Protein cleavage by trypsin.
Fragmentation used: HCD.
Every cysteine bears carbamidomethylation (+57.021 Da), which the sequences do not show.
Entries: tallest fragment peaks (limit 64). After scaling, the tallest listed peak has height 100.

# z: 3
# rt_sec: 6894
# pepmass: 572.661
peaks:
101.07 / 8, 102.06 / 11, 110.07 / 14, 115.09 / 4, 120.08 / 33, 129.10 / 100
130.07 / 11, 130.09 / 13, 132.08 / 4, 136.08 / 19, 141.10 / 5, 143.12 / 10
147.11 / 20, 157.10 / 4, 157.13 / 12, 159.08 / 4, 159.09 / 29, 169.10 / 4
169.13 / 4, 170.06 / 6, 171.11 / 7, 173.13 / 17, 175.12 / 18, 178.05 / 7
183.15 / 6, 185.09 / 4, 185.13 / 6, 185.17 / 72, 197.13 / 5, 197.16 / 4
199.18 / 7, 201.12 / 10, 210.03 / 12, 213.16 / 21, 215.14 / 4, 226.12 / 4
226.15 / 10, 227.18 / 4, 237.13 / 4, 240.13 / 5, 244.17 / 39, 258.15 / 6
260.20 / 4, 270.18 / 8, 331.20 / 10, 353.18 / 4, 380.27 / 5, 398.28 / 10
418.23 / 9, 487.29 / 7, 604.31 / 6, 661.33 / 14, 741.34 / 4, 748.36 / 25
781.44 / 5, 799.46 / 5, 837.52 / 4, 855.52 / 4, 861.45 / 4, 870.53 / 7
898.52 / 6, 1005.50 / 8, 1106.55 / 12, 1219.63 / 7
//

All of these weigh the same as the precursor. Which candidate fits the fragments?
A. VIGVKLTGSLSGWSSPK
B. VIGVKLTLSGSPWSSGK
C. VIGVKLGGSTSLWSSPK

Option A, VIGVKLTGSLSGWSSPK. Series b and y, matched ions: 14 for A, 8 for B and 9 for C.

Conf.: confident, 99%
Annotation: 129.10 = y1-H2O, 130.09 = y1-NH3, 143.12 = int. IG-CO, 147.11 = y1, 157.10 = y3-H2O(2+), 159.08 = int. TG, 159.09 = Imm-W, 171.11 = int. IG, 173.13 = int. SL-CO, 185.09 = int. SP, 185.17 = a2, 197.13 = int. LT-H2O, 201.12 = int. SL, 213.16 = b2, 215.14 = int. LT, 226.15 = y2-H2O, 240.13 = int. GSL-H2O, 244.17 = y2, 258.15 = int. GSL, 270.18 = b3, 331.20 = y3, 398.28 = int. IGVK, 418.23 = y4, 604.31 = y5, 661.33 = y6, 748.36 = y7, 837.52 = b9-H2O, 855.52 = b9, 861.45 = y8, 1005.50 = y10, 1106.55 = y11, 1219.63 = y12